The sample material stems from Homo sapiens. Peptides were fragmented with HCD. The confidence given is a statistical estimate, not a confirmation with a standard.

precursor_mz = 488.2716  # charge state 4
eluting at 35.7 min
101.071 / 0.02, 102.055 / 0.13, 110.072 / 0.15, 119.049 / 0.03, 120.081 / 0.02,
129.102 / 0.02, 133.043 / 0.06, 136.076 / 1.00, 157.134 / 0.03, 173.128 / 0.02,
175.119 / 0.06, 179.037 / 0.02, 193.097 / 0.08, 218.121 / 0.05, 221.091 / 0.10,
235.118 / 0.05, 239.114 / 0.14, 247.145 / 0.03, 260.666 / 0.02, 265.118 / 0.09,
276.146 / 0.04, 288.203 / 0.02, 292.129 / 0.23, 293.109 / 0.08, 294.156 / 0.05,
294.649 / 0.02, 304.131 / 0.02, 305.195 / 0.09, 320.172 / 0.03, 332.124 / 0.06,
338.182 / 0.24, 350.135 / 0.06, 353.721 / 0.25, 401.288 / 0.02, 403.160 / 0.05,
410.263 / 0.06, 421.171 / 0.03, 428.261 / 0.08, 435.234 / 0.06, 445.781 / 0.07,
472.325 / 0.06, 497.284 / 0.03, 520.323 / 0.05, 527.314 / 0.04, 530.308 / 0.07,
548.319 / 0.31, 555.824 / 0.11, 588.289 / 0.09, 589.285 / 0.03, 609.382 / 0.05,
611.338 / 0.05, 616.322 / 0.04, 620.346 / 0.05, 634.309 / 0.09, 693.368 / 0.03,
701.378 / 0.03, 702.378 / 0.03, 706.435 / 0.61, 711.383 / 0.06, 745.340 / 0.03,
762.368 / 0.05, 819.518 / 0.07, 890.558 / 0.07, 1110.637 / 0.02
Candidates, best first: {"HTVPIYEGYALPHAILR": "99%"}
Mods: none | Formula: C92H140N24O23 | Calculated mass: 1949.0523 Da | Mass error: +2.5 ppm | Intensity explained: 80% | Bonds covered: 15 of 16
Marked peaks:
y1	175.119
y2	288.203
y3	401.288
y4	472.325
y5	609.382
y5^2+	305.195
y6	706.435
y6^2+	353.721
y7	819.518
y7^2+	410.263
y8	890.558
y8^2+	445.781
y9^2+	527.314
y10	1110.637
y10^2+	555.824
y11^2+	620.346
b2	239.114
b3	338.182
b4	435.234
b4^2+	218.121
b5	548.319
b6	711.383
y11-H2O^2+	611.338
b3-H2O	320.172
b5-H2O	530.308
b6-H2O	693.368
a5	520.323
GY-CO internal	193.097
GY internal	221.091
PH internal	235.118
GYA internal	292.129
YEG-H2O internal	332.124
YEG internal	350.135
EGYA internal	421.171
immonium E	102.055
immonium H	110.072
immonium Y	136.076